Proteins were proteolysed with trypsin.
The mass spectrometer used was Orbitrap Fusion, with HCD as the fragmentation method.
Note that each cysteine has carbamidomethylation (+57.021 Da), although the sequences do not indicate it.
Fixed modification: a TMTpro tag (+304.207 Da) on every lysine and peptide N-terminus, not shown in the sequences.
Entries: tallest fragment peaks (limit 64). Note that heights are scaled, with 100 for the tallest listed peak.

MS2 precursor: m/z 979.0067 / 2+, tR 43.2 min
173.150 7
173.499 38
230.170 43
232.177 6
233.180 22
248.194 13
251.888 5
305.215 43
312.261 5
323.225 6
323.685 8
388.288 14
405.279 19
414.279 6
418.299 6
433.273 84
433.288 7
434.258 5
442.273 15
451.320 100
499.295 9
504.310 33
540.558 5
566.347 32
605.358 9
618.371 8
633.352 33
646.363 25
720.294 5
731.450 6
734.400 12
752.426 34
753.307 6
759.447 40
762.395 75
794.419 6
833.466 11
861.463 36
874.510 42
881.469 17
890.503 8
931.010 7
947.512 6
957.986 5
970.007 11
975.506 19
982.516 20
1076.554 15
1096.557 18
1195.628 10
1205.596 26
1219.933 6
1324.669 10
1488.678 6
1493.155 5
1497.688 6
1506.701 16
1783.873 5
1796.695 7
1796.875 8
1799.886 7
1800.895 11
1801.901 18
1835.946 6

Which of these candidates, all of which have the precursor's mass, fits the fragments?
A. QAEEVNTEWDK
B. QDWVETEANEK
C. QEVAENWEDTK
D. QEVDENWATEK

Option: A; peptide: QAEEVNTEWDK.

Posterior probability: 99%
Ions assigned: 451.320: y1, 433.273: b1, 762.395: b4, 305.215: whole tag, 861.463: b5, 752.426: y3, 504.310: b2, 633.352: b3, 566.347: y2, 1205.596: b8, 982.516: y5, 975.506: b6, 405.279: a1, 1096.557: y6, 881.469: y4, 1506.701: b10, 1076.554: b7, 734.400: a4, 833.466: a5, 970.007: prec-H2O(2+), 1195.628: y7, 1324.669: y8, 605.358: a3, 947.512: a6